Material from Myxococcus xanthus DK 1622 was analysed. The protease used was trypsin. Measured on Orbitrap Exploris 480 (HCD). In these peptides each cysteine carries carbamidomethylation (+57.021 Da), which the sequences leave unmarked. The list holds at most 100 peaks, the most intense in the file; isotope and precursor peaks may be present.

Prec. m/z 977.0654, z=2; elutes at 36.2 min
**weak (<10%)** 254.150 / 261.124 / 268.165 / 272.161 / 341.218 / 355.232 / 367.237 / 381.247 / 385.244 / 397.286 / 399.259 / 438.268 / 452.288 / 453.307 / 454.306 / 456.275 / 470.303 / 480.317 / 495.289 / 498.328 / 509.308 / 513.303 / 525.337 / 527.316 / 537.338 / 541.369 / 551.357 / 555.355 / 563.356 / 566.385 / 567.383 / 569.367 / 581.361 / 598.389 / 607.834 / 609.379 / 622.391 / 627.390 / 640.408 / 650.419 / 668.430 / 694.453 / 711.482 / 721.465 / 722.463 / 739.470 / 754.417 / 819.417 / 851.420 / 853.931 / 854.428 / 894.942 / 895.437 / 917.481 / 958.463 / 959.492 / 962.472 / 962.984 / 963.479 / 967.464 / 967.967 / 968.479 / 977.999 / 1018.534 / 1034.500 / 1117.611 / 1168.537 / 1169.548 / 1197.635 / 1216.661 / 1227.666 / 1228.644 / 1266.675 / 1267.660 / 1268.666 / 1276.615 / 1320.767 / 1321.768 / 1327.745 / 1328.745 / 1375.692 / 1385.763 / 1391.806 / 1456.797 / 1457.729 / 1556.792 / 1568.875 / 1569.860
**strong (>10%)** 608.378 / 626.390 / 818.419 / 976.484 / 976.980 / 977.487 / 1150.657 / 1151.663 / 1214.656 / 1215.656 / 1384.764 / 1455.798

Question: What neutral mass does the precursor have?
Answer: 1952.116 Da, from (m/z − 1.00728) × 2.

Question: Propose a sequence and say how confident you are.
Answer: VATLLAGLPVTVPAM(+15.99)TINR, probability 0.99

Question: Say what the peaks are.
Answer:
818.419  y7
917.481  y8
1018.534  y9
1117.611  y10
1214.656  y11
607.834  y11^2+
1327.745  y12
1384.764  y13
1455.798  y14
1568.875  y15
272.161  b3
385.244  b4
498.328  b5
569.367  b6
626.390  b7
739.470  b8
754.417  y7-CH4SO
1150.657  y11-CH4SO
1197.635  y11-NH3
1320.767  y13-CH4SO
1391.806  y14-CH4SO
254.150  b3-H2O
367.237  b4-H2O
480.317  b5-H2O
551.357  b6-H2O
608.378  b7-H2O
721.465  b8-H2O
541.369  a6
598.389  a7
711.482  a8
268.165  int(GLP)
355.232  int(LLAG)
399.259  int(ATLL)
609.379  b7-H2O 13C
627.390  b7 13C
722.463  b8-H2O 13C
819.417  y7 13C
1151.663  y11-CH4SO 13C
1215.656  y11 13C
1216.661  y11 13C2
1321.768  y13-CH4SO 13C
1328.745  y12 13C
1385.763  y13 13C
1456.797  y14 13C